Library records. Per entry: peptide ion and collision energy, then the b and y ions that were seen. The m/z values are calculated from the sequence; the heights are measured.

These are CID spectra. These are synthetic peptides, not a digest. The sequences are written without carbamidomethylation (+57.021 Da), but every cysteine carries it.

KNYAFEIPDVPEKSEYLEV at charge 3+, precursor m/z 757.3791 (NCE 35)
	239.126 <1> b4²⁺
	243.145 <2> b2
	247.129 <3> y2
	360.213 <1> y3
	377.182 <1> b6²⁺
	406.208 <2> b3
	433.724 <3> b7²⁺
	477.246 <1> b4
	482.250 <1> b8²⁺
	523.276 <2> y4
	539.764 <2> b9²⁺
	547.274 <27> y9²⁺
	589.298 <35> b10²⁺
	596.808 <4> y10²⁺
	624.314 <3> b5
	637.824 <4> b11²⁺
	652.319 <1> y5
	654.322 <1> y11²⁺
	702.848 <28> y12²⁺
	739.351 <8> y6
	753.357 <1> b6
	766.393 <1> b13²⁺
	809.909 <3> b14²⁺
	823.912 <1> y14²⁺
	866.441 <31> b7
	867.446 <14> y7
	874.430 <18> b15²⁺
	897.446 <1> y15²⁺
	932.964 <1> y16²⁺
	955.962 <45> b16²⁺
	963.493 <1> b8
	996.488 <2> y8
	1012.504 <100> b17²⁺
	1077.026 <87> b18²⁺
	1093.541 <16> y9
	1177.589 <18> b10
	1192.610 <1> y10
	1274.642 <1> b11
	1307.637 <1> y11
	1404.689 <1> y12
	1517.773 <1> y13

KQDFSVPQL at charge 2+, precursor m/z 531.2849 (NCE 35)
	257.161 <1> b2
	260.132 <2> b4²⁺
	260.160 <2> y2
	353.182 <1> b6²⁺
	357.213 <87> y3
	372.188 <1> b3
	401.708 <1> b7²⁺
	456.282 <6> y4
	465.738 <18> b8²⁺
	519.256 <3> b4
	543.314 <1> y5
	606.288 <4> b5
	690.382 <1> y6
	705.357 <100> b6
	802.409 <2> b7
	805.409 <1> y7
	930.468 <5> b8
	933.468 <1> y8

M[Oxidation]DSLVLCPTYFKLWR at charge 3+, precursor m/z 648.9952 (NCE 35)
	181.103 <1> y2²⁺
	263.070 <15> b2
	350.102 <7> b3
	361.198 <1> y2
	375.227 <1> y5²⁺
	456.758 <1> y6²⁺
	463.186 <6> b4
	474.282 <2> y3
	507.282 <1> y7²⁺
	555.808 <25> y8²⁺
	562.254 <13> b5
	602.377 <2> y4
	635.824 <43> y9²⁺
	675.338 <4> b6
	692.366 <58> y10²⁺
	736.352 <1> b12²⁺
	741.900 <100> y11²⁺
	749.446 <2> y5
	792.894 <1> b13²⁺
	798.442 <68> y12²⁺
	835.369 <2> b7
	841.958 <62> y13²⁺
	885.933 <1> b14²⁺
	899.471 <12> y14²⁺
	912.509 <1> y6
	932.422 <1> b8
	1013.557 <1> y7
	1033.469 <1> b9
	1110.609 <8> y8
	1196.533 <1> b10
	1270.640 <1> y9
	1343.601 <1> b11
	1383.724 <1> y10
	1482.793 <1> y11

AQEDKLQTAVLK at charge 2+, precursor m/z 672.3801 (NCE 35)
	200.103 <13> b2
	260.197 <37> y2
	329.146 <13> b3
	330.208 <2> y6²⁺
	343.179 <1> b6²⁺
	359.265 <17> y3
	407.209 <1> b7²⁺
	430.302 <16> y4
	444.173 <20> b4
	450.797 <8> y8²⁺
	457.733 <5> b8²⁺
	493.251 <14> b9²⁺
	508.311 <13> y9²⁺
	531.350 <41> y5
	542.785 <11> b10²⁺
	572.832 <41> y10²⁺
	599.327 <4> b11²⁺
	636.862 <11> y11²⁺
	659.409 <48> y6
	685.352 <25> b6
	772.493 <100> y7
	813.410 <22> b7
	900.588 <59> y8
	914.458 <9> b8
	985.495 <31> b9
	1015.615 <66> y9
	1084.563 <77> b10
	1144.657 <79> y10
	1197.647 <41> b11

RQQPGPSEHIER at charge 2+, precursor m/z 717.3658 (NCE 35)
	285.167 <8> b2
	304.162 <3> y2
	385.693 <12> y6²⁺
	413.226 <21> b3
	417.246 <6> y3
	434.220 <2> y7²⁺
	440.717 <1> b8²⁺
	462.730 <1> y8²⁺
	509.247 <41> b9²⁺
	510.278 <7> b4
	554.305 <100> y4
	565.789 <29> b10²⁺
	567.300 <14> b5
	630.310 <31> b11²⁺
	664.353 <2> b6
	683.347 <8> y5
	751.385 <1> b7
	770.379 <2> y6
	867.432 <11> y7
	880.427 <80> b8
	924.453 <6> y8
	1017.486 <13> b9
	1021.506 <47> y9
	1130.570 <16> b10
	1149.565 <5> y10
	1259.613 <57> b11
	1277.623 <30> y11

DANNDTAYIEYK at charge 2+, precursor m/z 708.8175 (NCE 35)
	301.114 <5> b3
	310.176 <47> y2
	415.157 <16> b4
	439.219 <100> y3
	530.184 <29> b5
	552.303 <78> y4
	558.764 <1> y9²⁺
	615.786 <90> y10²⁺
	631.232 <18> b6
	651.304 <6> y11²⁺
	702.269 <7> b7
	715.366 <46> y5
	786.403 <47> y6
	865.332 <30> b8
	887.451 <71> y7
	978.416 <50> b9
	1002.478 <51> y8
	1107.459 <28> b10
	1116.521 <33> y9
	1230.564 <9> y10
	1270.522 <14> b11

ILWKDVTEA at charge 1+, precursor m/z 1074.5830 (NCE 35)
	413.255 <7> b3
	419.214 <1> y4
	534.241 <1> y5
	541.350 <3> b4
	656.377 <19> b5
	662.336 <12> y6
	755.445 <59> b6
	848.415 <21> y7
	856.493 <27> b7
	961.499 <1> y8
	985.535 <100> b8

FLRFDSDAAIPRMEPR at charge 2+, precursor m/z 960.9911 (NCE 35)
	272.172 <3> y2
	401.214 <1> y3
	417.261 <3> b3
	476.730 <1> b8²⁺
	512.248 <1> b9²⁺
	520.787 <2> y9²⁺
	532.255 <2> y4
	564.329 <1> b4
	617.317 <1> b11²⁺
	621.817 <2> y11²⁺
	679.330 <46> y12²⁺
	679.356 <46> b5
	688.356 <1> y5
	695.367 <1> b12²⁺
	752.864 <1> y13²⁺
	760.888 <1> b13²⁺
	766.388 <2> b6
	785.409 <8> y6
	825.409 <11> b14²⁺
	830.915 <2> y14²⁺
	873.935 <31> b15²⁺
	881.415 <65> b7
	887.457 <2> y15²⁺
	898.493 <3> y7
	952.452 <100> b8
	969.530 <1> y8

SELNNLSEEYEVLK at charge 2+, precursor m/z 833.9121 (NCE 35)
	260.197 <3> y2
	330.166 <3> b3
	359.265 <5> y3
	444.209 <3> b4
	455.232 <2> y7²⁺
	488.308 <9> y4
	555.290 <1> y9²⁺
	558.252 <5> b5
	612.311 <1> y10²⁺
	651.371 <13> y5
	669.333 <3> y11²⁺
	671.336 <18> b6
	725.875 <23> y12²⁺
	758.368 <3> b7
	780.414 <13> y6
	790.396 <1> y13²⁺
	887.411 <2> b8
	909.456 <19> y7
	996.488 <100> y8
	1016.453 <7> b9
	1109.573 <21> y9
	1179.516 <4> b10
	1223.615 <16> y10
	1308.559 <4> b11
	1337.658 <14> y11
	1407.627 <6> b12
	1450.742 <3> y12
	1520.712 <6> b13